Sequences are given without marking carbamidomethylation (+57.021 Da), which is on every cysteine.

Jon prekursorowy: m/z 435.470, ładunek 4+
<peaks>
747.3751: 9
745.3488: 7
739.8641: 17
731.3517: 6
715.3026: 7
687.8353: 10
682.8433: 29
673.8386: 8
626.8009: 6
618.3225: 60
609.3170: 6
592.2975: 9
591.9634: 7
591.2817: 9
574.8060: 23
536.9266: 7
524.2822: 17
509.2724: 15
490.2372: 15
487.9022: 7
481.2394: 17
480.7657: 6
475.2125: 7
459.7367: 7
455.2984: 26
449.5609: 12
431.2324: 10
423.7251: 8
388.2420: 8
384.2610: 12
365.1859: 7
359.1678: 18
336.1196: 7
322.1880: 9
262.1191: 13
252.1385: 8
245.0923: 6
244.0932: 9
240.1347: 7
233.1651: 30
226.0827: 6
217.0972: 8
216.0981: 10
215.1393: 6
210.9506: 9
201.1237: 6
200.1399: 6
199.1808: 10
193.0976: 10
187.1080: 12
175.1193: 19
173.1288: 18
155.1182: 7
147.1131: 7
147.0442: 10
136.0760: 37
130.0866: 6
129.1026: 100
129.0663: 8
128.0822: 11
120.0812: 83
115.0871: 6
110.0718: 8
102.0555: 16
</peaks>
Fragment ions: 175.12 = y1; 388.24 = y3; 130.09 = y3^3; 252.14 = y4^2; 431.23 = y7^2; 480.77 = y8^2; 524.28 = y9^2; 574.81 = y10^2; 618.32 = y11^2; 682.84 = y12^2; 739.86 = y13^2; 591.28 = b5; 609.32 = y11-H2O^2; 673.84 = y12-H2O^2; 731.35 = y13-NH3^2; 233.17 = a2; 102.06 = immonium E; 120.08 = immonium F
Best hit: IFNESTSVKTEDRGR
Est. probability: 90%
Share of listed intensity explained: 39%
Source protein: RNA exonuclease 1 homolog (REXO1, Q8N1G1)
Location: 619-633
Measured neutral mass: 1737.851 Da
Order not shown by the fragments: I1-F2, K9-E11, R13-G14

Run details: The sample analysed here came from Homo sapiens. Sample details: strain: K562; material: cytoplasmic fraction; extract: total protein; method: nanoLC-MS/MS Q Exactive Plus, data-dependent. Protease for the digest: trypsin. Fragmentation by HCD.